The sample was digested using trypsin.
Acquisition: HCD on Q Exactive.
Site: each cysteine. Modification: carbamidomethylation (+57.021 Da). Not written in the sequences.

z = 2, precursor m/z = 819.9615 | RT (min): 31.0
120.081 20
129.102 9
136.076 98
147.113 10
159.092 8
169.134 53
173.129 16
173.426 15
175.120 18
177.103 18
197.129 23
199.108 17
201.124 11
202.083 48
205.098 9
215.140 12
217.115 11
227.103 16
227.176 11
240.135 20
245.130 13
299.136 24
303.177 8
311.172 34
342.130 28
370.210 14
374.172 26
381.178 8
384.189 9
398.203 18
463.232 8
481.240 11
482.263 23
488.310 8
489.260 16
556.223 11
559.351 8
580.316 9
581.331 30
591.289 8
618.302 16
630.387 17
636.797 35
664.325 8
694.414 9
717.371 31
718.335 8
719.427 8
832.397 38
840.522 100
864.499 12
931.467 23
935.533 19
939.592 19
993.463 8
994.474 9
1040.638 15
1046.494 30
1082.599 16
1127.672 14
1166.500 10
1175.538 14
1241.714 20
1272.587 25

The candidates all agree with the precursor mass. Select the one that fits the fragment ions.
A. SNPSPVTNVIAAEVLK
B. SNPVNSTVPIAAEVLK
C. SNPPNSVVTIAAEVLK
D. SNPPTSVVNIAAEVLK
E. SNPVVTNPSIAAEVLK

B

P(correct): 99%
Ions assigned: 147.113 (y1 +K), 488.310 (y4 +EVL), 559.351 (y5 +A), 630.387 (y6 +A), 840.522 (y8 +PI), 939.592 (y9 +V), 1040.638 (y10 +T), 1127.672 (y11 +S), 1241.714 (y12 +N), 719.427 (y14 2+ +PV), 202.083 (b2 +SN), 299.136 (b3 +P), 398.203 (b4 +V), 129.102 (y1-H2O), 381.178 (b4-NH3), 370.210 (a4), 311.172 (int. NPV), 482.263 (int. PIAAE), 581.331 (int. PIAAEV)